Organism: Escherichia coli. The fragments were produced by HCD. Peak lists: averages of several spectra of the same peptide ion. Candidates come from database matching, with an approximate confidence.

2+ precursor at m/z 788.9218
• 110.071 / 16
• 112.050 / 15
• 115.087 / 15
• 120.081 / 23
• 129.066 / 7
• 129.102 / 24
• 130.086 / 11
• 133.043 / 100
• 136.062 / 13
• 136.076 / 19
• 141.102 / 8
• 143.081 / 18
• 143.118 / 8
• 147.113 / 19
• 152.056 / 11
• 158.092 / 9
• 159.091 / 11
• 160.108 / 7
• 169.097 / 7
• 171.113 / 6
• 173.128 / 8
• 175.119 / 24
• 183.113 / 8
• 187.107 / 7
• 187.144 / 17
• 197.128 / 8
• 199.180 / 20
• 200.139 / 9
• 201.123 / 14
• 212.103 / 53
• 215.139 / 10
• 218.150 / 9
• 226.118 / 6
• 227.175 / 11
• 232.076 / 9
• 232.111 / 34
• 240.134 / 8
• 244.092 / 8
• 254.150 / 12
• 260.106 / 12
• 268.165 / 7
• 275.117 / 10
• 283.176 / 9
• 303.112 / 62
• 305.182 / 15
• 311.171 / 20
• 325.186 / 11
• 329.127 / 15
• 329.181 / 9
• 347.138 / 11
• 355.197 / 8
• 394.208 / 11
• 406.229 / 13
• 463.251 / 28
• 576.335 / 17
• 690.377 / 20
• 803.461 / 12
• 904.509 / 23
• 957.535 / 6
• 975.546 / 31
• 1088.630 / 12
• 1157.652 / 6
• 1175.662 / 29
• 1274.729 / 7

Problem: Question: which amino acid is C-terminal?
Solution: Lysine, i.e. K.

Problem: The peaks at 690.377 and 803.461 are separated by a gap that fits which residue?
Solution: For a gap of 113.084, the match is leucine or isoleucine (L/I), with residue mass 113.084.

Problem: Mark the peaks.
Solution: y1 +K (147.113); y2 +A (218.150); y3 +S (305.182); y4 +T (406.229); y5 +G (463.251); y6 +L (576.335); y7 +N (690.377); y8 +L (803.461); y9 +T (904.509); y10 +A (975.546); y11 +L (1088.630); y12 +S (1175.662); y13 +V (1274.729); b2 +AA (143.081); b3 +C(cam) (303.112); y1-H2O (129.102); y1-NH3 (130.086); y2-H2O (200.139); y2-NH3 (201.123); y10-H2O (957.535); y12-H2O (1157.652); a2 (115.087); a3 (275.117); TLN-H2O internal (311.171); C(cam)VS-H2O internal (329.127); TLN internal (329.181); C(cam)VS internal (347.138); imm C(cam) (133.043)

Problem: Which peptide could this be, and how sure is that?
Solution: AAC(cam)VSLATLNLGTSAK
Est. probability: 0.99
Could also be: none

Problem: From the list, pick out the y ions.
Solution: y1, y2, y3, y4, y5, y6, y7, y8, y9, y10, y11, y12 and y13.